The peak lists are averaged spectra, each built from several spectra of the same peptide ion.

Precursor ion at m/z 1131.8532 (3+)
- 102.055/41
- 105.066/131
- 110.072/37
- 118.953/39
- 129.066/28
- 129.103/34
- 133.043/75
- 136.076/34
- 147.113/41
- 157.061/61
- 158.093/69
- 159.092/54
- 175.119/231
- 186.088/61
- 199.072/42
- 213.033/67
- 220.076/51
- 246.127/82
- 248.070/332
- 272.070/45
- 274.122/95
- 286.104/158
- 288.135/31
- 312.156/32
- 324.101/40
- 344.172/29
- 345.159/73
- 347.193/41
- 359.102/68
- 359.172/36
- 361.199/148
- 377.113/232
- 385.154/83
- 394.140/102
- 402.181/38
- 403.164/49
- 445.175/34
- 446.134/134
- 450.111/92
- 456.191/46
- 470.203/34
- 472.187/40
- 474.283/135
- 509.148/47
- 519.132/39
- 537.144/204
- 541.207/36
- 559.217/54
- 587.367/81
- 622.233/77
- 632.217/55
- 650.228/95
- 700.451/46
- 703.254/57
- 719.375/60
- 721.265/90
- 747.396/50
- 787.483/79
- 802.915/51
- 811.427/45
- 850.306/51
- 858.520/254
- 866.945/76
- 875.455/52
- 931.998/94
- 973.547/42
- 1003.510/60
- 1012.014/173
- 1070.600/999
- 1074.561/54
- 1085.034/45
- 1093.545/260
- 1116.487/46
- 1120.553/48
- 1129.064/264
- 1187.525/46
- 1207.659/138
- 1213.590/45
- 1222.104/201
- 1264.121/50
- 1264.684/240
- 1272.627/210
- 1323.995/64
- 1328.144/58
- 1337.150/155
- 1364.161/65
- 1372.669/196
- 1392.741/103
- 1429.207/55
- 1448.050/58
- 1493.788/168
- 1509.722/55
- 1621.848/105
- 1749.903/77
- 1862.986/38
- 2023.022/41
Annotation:
175.119: y1 +R
361.199: y2 +W
474.283: y3 +L
587.367: y4 +L
700.451: y5 +L
787.483: y6 +S
858.520: y7 +A
973.547: y8 +D
1070.600: y9 +P
1207.659: y10 +H
1264.684: y11 +G
1392.741: y12 +Q
1493.788: y13 +T
747.396: y13++
1621.848: y14 +Q
811.427: y14++
1749.903: y15 +Q
875.455: y15++
1862.986: y16 +L
931.998: y16++
2023.022: y17 +C(+57.02)
1012.014: y17++
1093.545: y18++ +Y
1129.064: y19++ +A
1222.104: y20++ +W
1272.627: y21++ +T
1337.150: y22++ +E
1372.669: y23++ +A
1429.207: y24++ +L
248.070: b2 +SC(+57.02)
377.113: b3 +E
537.144: b4 +C(+57.02)
650.228: b5 +L
721.265: b6 +A
850.306: b7 +E
158.093: y1-NH3
344.172: y2-NH3
802.915: y14-NH3++
866.945: y15-NH3++
1003.510: y17-NH3++
1085.034: y18-NH3++
1120.553: y19-NH3++
1213.590: y20-NH3++
1264.121: y21-NH3++
1328.144: y22-H2O++
1364.161: y23-NH3++
359.102: b3-H2O
519.132: b4-H2O
632.217: b5-H2O
703.254: b6-H2O
220.076: a2
509.148: a4
622.233: a5
186.088: QG internal
246.127: C(+57.02)L-CO internal
274.122: C(+57.02)L internal
288.135: TW internal
324.101: YC(+57.02) internal
345.159: C(+57.02)LA internal
359.172: TWA internal
385.154: EC(+57.02)L-H2O internal
402.181: C(+57.02)LQ internal
403.164: EC(+57.02)L internal
450.111: C(+57.02)EC(+57.02) internal
102.055: immonium E
110.072: immonium H
133.043: immonium C(cam)
136.076: immonium Y
159.092: immonium W
Best match: SC(+57.02)EC(+57.02)LAETWAYC(+57.02)LQQTQGHPDASLLLWR
Est. probability: 0.99
Lower-ranked matches: -
Mods: carbamidomethylation on C2, carbamidomethylation on C4 and carbamidomethylation on C12
Chemical formula: C147H221N41O46S3
Calculated monoisotopic mass: 3392.5377 Da
Backbone bonds with an ion: 26 of 27
Stretches of unproven order: S1-C2

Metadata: Organism: Escherichia coli. Fragmentation used: HCD.